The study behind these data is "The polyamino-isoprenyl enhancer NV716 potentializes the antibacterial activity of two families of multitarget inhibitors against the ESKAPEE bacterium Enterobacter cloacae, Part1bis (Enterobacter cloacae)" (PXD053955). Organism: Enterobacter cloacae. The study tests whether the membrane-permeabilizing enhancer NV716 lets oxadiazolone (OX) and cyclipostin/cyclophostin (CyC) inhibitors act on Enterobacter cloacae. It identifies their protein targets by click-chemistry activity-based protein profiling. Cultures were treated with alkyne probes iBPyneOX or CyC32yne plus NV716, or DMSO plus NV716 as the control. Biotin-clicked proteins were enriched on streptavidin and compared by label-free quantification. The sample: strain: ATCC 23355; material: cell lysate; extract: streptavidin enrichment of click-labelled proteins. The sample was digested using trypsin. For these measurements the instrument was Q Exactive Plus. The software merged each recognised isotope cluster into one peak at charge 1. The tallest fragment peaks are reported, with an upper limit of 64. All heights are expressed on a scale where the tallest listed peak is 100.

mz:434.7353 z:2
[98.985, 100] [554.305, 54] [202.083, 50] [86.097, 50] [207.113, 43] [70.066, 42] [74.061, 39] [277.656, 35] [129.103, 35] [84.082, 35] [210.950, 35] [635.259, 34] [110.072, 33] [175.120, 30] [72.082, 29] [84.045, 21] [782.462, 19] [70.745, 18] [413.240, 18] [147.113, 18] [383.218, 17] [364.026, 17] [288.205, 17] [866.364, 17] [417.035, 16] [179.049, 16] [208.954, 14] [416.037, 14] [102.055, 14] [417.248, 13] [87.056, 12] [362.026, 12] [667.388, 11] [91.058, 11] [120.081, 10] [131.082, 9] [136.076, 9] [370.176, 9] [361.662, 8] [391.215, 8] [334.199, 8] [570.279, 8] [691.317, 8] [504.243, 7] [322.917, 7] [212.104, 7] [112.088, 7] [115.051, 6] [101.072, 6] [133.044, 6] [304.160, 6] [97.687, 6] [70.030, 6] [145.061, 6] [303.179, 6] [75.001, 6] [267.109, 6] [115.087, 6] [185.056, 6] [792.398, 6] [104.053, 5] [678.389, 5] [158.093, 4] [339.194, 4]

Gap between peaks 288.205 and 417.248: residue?
Delta = 129.043; match: glutamate (E) (residue mass 129.043).

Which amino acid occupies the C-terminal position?
R = arginine.

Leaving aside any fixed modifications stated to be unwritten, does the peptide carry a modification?
No, nothing to report.

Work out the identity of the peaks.
175.120 y1
288.205 y2
417.248 y3
554.305 y4
277.656 y4^2
667.388 y5
334.199 y5^2
391.215 y6^2
202.083 b2
158.093 y1-17
185.056 b2-17
84.045 E-18 immonium
86.097 L/I immonium
87.056 N immonium
102.055 E immonium
110.072 H immonium
112.088 R-17 immonium

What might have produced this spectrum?
SNIHELR - 99%